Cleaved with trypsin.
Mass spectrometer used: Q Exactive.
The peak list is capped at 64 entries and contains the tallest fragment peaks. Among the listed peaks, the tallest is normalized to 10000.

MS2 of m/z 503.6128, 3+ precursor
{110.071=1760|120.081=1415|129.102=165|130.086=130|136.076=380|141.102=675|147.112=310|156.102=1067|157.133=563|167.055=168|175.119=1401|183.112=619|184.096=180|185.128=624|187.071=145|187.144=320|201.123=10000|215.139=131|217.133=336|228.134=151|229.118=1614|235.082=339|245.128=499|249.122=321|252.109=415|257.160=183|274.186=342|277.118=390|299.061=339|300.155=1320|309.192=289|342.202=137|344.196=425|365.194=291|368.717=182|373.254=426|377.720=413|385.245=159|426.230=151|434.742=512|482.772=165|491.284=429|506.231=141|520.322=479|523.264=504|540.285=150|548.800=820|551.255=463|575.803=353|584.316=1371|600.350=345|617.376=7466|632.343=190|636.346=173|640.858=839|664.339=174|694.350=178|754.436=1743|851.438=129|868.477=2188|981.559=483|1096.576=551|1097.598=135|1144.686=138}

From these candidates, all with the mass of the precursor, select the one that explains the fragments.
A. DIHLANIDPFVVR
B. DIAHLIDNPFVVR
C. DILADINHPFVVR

Choice C, DILADINHPFVVR.

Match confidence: near certain, 99%
Labelled peaks:
* 175.119 = y1
* 274.186 = y2
* 373.254 = y3
* 520.322 = y4
* 617.376 = y5
* 309.192 = y5^2
* 754.436 = y6
* 377.720 = y6^2
* 868.477 = y7
* 434.742 = y7^2
* 981.559 = y8
* 491.284 = y8^2
* 1096.576 = y9
* 548.800 = y9^2
* 584.316 = y10^2
* 640.858 = y11^2
* 229.118 = b2
* 342.202 = b3
* 257.160 = y2-NH3
* 600.350 = y5-NH3
* 426.230 = y7-NH3^2
* 482.772 = y8-NH3^2
* 540.285 = y9-NH3^2
* 575.803 = y10-NH3^2
* 632.343 = y11-NH3^2
* 201.123 = a2
* 157.133 = internal LA-CO
* 185.128 = internal LA
* 187.071 = internal AD
* 217.133 = internal PF-CO
* 228.134 = internal IN
* 245.128 = internal PF
* 252.109 = internal NH
* 300.155 = internal LAD
* 344.196 = internal PFV
* 365.194 = internal INH
* 110.071 = H immonium
* 120.081 = F immonium